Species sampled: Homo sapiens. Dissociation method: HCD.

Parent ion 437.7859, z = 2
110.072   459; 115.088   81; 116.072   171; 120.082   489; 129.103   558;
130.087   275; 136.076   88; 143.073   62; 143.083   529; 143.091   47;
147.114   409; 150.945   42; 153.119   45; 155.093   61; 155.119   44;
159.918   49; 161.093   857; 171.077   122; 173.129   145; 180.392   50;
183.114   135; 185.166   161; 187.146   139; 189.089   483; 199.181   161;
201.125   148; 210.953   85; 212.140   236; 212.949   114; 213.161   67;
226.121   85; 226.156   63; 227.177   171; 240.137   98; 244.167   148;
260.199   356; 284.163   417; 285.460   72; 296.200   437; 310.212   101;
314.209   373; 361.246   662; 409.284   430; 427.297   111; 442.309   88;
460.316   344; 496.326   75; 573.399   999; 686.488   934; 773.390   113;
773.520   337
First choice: TSLLVTIK, probability 99%
Modified residues: none
Molecular formula: C40H75N9O12
Calculated mass: 873.5535 Da
Error: +4.3 ppm
Backbone bonds with an ion: 7 of 7
Protein: GATOR1 complex protein DEPDC5 (DEPDC5, O75140)
Position in protein: 268-275
Species: Homo sapiens
Observed mass: 873.557 Da
Stretches of unproven order: none
Peak identities: y1 147.11, y2 260.20, y3 361.25, y4 460.32, y5 573.40, y6 686.49, y7 773.52, b2 189.09, y1-H2O 129.10, y1-NH3 130.09, y4-H2O 442.31, b2-H2O 171.08, b3-H2O 284.16, a2 161.09, int. SL-CO 173.13, int. SL-H2O 183.11, int. LV-CO 185.17, int. LL-CO 199.18, int. SL 201.13, int. LV 213.16, int. LL 227.18, int. SLL-H2O 296.20, int. SLL 314.21, int. LLVT 427.30